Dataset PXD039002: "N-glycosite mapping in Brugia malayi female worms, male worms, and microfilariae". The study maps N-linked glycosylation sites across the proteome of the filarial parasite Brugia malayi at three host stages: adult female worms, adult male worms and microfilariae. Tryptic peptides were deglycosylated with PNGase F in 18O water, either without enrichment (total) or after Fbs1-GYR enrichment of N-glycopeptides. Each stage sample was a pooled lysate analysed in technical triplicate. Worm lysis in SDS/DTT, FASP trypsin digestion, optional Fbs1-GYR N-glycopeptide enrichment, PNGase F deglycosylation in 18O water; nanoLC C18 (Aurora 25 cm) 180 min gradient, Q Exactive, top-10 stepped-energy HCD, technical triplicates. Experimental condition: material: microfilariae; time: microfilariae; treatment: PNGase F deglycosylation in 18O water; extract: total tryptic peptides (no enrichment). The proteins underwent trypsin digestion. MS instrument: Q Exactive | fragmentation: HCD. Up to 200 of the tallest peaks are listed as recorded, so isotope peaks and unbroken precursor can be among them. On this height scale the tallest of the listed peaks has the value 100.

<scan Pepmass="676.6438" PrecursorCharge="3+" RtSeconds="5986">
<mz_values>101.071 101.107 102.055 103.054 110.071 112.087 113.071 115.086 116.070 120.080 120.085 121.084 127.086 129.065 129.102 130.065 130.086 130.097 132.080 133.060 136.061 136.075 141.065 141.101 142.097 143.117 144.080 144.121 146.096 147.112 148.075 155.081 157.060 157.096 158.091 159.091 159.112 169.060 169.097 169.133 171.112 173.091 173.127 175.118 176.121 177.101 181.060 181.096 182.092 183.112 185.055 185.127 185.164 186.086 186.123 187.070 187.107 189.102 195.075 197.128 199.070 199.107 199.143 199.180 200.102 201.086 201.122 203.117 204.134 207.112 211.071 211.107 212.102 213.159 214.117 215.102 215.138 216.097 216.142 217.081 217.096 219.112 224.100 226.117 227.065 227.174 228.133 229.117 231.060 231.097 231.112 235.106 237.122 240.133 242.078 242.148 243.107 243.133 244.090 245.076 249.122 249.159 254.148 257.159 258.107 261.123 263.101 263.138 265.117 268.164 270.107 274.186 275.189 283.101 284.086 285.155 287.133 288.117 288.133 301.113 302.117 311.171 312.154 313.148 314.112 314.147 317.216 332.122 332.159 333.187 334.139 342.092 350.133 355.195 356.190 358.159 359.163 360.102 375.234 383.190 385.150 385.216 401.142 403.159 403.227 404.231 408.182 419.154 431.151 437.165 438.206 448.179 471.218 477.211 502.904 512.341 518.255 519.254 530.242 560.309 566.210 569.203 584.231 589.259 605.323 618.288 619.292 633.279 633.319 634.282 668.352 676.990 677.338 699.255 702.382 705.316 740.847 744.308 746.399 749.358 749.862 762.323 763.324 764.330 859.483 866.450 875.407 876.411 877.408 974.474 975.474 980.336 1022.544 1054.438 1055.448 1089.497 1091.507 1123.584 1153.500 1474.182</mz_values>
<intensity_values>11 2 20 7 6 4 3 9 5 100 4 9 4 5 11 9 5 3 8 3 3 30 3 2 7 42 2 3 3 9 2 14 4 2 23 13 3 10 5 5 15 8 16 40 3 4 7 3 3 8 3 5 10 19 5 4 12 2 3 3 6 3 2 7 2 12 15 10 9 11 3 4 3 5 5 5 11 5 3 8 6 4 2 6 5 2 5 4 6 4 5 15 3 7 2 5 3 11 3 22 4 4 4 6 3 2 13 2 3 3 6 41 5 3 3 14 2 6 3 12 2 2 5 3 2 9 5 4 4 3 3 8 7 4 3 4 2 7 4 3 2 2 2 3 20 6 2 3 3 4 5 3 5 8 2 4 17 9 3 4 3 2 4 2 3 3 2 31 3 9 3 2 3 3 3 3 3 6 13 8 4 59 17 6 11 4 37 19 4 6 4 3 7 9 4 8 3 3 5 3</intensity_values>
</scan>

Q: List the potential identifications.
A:
  AVNADFSSFDVLEDDEVR (confident)

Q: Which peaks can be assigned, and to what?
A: 102.055 = Imm-E | 112.087 = Imm-R-17 | 120.080 = Imm-F | 121.084 = Imm-F M+1 | 143.117 = a2 | 144.121 = a2 M+1 | 158.091 = y1-17 | 171.112 = b2 | 175.118 = y1 | 176.121 = y1 M+1 | 185.164 = internal VL-28 | 186.086 = internal NA | 186.123 = internal VN-28 | 187.070 = internal AD | 187.107 = internal DV-28 | 201.122 = internal EV-28 | 207.112 = internal FS-28 | 211.107 = internal EV-18 | 213.159 = internal VL | 214.117 = internal VN | 215.102 = internal DV | 215.138 = internal LE-28 | 216.142 = internal LE-28 M+1 | 217.081 = internal ED-28 | 217.096 = internal FS-18 | 227.065 = internal ED-18 | 229.117 = internal EV | 231.060 = internal DD | 235.106 = internal FS | 243.133 = internal LE | 245.076 = internal ED | 257.159 = a3 | 263.101 = internal DF | 274.186 = y2 | 275.189 = y2 M+1 | 285.155 = b3 | 301.113 = internal NAD | 302.117 = internal NAD M+1 | 332.122 = internal DFS-18 | 334.139 = internal ADF | 342.092 = internal EDD-18 | 350.133 = internal DFS | 356.190 = b4 | 358.159 = internal LED | 359.163 = internal LED M+1 | 360.102 = internal EDD | 385.216 = y3-18 | 403.227 = y3 | 404.231 = y3 M+1 | 437.165 = internal DFSS | 438.206 = y7^2+ | 448.179 = internal NADF | 471.218 = b5 | 518.255 = y4 | 519.254 = y4 M+1 | 618.288 = b6 | 633.279 = y5 | 634.282 = y5 M+1 | 705.316 = b7 | 744.308 = y6-18 | 762.323 = y6 | 763.324 = y6 M+1 | 764.330 = y6 M+2 | 875.407 = y7 | 876.411 = y7 M+1 | 877.408 = y7 M+2 | 974.474 = y8 | 975.474 = y8 M+1 | 1054.438 = b10 | 1055.448 = b10 M+1 | 1089.497 = y9 | 1153.500 = b11

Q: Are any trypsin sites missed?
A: Missed cleavages: none.

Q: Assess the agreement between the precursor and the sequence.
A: With a calculated m/z of 676.6446, the error comes to -1.2 ppm.

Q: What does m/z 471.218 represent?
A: m/z 471.218, ion b5, the first 5 residues (AVNAD), charge 1+.